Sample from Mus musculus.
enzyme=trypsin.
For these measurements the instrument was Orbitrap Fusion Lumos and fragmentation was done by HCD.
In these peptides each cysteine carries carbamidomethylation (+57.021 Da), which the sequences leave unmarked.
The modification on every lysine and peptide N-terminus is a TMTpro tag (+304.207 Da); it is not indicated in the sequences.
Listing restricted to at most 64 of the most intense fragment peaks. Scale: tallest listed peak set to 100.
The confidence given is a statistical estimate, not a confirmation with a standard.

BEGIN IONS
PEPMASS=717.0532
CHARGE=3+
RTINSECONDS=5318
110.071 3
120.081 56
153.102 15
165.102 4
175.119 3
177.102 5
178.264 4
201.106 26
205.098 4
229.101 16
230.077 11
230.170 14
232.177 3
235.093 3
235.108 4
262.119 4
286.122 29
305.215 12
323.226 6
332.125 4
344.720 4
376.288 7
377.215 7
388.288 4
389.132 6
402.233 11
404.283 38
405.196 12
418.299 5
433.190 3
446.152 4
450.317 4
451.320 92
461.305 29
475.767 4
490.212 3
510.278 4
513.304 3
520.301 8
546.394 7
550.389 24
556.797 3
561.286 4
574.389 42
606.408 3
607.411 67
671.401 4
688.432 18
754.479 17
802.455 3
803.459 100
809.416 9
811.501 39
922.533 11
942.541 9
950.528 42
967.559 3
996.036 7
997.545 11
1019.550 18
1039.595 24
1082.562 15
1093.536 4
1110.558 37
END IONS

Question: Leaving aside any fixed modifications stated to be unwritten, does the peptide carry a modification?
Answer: None.

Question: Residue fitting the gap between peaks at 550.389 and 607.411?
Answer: Measured gap 57.022 versus residue mass 57.021: a match to glycine (G).

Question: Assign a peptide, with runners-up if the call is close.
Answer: VGINDFCPMGFGVK, high

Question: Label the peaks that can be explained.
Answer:
  803.459 b5
  451.320 y1
  607.411 y3
  120.081 immonium F
  950.528 b6
  574.389 b3
  811.501 y5
  404.283 b1
  1110.558 b7
  461.305 b2
  286.122 int PMG
  201.106 int PM-CO
  550.389 y2
  1039.595 y7
  688.432 b4
  754.479 y4
  229.101 int PM
  1082.562 a7
  305.215 whole tag
  230.077 int ND
  922.533 a6
  942.541 y6
  520.301 y7^2+
  376.288 a1
  546.394 a3
  389.132 int CPM
  177.102 int GF-CO
  671.401 b4-NH3
  262.119 int GFG
  205.098 int GF
  1093.536 b7-NH3
  446.152 int CPMG
  490.212 int PMGFG
  433.190 int PMGF

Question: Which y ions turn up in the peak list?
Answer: y1, y2, y3, y4, y5, y6 and y7.

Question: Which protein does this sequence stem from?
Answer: Biglycan (Bgn, P28653), residues 316 to 329.

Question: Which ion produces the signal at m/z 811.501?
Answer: At m/z 811.501 the ion is y5, which denotes the last 5 residues (GFGVK), charge 1+.

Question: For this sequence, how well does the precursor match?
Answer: Theoretical m/z 717.0525; mass error +1.0 ppm.